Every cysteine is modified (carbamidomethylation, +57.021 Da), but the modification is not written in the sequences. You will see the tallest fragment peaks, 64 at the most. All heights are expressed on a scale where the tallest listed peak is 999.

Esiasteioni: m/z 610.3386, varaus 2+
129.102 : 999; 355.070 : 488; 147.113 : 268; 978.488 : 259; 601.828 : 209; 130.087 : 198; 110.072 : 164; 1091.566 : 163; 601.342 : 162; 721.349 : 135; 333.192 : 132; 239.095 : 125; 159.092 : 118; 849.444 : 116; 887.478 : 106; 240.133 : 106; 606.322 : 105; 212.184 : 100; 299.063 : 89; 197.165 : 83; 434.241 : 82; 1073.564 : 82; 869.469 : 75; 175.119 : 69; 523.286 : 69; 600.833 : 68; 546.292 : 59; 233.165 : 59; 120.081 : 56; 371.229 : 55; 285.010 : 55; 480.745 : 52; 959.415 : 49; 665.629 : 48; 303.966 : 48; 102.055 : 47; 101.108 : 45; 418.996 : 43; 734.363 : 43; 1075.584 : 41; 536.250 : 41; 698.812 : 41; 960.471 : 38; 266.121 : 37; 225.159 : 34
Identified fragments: 101.108: a1+, 102.055: imm(E), 129.102: y1-H2O+, 130.087: y1-NH3+, 147.113: y1+, 159.092: imm(W), 225.159: b2-NH3+, 333.192: y2+, 371.229: b3+, 434.241: y3+, 480.745: y8-H2O++, 546.292: y9++, 601.828: prec-NH3++, 606.322: y5+, 721.349: y6+, 849.444: y7+, 869.469: b8-H2O+, 887.478: b8+, 960.471: y8-H2O+, 978.488: y8+, 1073.564: b9+, 1091.566: y9+
Assignment: KLEKDTATWK
Assignment confidence: high, 99%
Mods: none; Monoisotopic mass: 1218.6608 Da; Precursor error: +1.5 ppm; Intensity explained: 62%; Cleavages seen: 8 of 9; Source protein: Beta-taxilin (Txlnb, Q8VBT1); Observed mass: 1218.663 Da; Stretches of unproven order: T6-A7

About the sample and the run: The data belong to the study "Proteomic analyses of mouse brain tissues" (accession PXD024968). Derived from Mus musculus. Proteolytic enzyme: trypsin. Note that the data were acquired on Q Exactive HF with HCD fragmentation.